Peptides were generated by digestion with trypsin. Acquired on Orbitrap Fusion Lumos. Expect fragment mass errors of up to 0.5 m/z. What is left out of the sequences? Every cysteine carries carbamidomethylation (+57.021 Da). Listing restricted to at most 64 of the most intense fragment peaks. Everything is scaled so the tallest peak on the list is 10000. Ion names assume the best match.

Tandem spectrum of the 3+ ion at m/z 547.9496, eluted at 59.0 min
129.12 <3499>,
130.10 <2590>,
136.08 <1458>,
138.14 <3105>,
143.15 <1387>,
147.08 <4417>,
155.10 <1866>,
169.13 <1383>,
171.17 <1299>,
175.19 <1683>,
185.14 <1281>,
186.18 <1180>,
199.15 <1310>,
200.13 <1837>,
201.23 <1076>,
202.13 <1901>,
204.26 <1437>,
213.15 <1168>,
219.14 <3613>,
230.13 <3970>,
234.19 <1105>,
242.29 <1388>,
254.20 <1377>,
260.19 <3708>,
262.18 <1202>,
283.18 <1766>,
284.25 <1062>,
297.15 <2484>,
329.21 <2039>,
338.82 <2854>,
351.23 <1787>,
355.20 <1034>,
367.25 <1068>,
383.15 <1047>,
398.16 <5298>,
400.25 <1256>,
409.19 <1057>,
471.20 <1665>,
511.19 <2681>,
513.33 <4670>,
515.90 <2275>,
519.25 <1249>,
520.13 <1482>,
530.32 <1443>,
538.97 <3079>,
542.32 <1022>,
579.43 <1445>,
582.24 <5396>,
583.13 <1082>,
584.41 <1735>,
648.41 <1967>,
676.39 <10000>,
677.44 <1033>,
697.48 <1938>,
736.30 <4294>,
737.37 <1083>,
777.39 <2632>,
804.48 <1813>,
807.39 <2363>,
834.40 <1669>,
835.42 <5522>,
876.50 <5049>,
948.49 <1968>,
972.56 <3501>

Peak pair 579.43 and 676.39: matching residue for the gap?
That is a gap of 96.96, so it matches proline (P) (residue mass 97.05).

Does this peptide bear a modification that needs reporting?
No, there is none to report.

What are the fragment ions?
175.19 [y1] | 202.13 [a2] | 213.15 [b2-NH3] | 230.13 [b2] | 262.18 [y2] | 329.21 [b3] | 338.82 [y6 2+] | 383.15 [b4-NH3] | 400.25 [b4] | 409.19 [y3] | 471.20 [b5] | 579.43 [y5] | 676.39 [y6] | 677.44 [y6 iso1] | 804.48 [y7] | 972.56 [y9]

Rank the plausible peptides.
DNVAAAQPAQPGLFSR
Probability: 99%
Also possible: none found

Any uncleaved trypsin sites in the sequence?
None.

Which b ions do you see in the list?
b2, b3, b4 and b5.

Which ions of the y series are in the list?
y1, y2, y3, y5, y6, y7 and y9.